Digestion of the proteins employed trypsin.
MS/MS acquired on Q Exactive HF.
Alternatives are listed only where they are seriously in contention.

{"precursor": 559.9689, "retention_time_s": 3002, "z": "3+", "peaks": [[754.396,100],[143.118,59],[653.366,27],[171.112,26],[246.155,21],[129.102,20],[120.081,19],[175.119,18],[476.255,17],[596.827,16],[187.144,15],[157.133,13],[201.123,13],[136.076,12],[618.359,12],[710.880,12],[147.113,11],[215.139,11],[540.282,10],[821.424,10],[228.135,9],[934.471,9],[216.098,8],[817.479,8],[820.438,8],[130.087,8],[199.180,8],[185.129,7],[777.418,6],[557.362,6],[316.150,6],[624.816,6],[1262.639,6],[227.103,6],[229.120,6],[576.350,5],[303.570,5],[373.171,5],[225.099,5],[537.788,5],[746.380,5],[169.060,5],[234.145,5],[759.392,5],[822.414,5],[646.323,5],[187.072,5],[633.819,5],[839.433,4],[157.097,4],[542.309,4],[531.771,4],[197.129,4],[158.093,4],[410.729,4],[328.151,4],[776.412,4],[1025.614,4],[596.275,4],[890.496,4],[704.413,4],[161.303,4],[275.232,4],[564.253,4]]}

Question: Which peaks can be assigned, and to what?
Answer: 143.118: a2, 158.093: y1-NH3, 171.112: b2, 175.119: y1, 201.123: DL-CO internal, 227.103: PE internal, 229.120: DL internal, 246.155: y2, 316.150: SDL internal, 373.171: b4, 476.255: y8^2+, 531.771: y9-NH3^2+, 540.282: y9^2+, 596.827: y10^2+, 653.366: y11^2+, 710.880: y12^2+, 754.396: y13^2+, 934.471: y8-NH3

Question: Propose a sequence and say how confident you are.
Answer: AVSDLLQPERPPEAR
Confidence in the match: almost certain, 99%
Competing matches: none in contention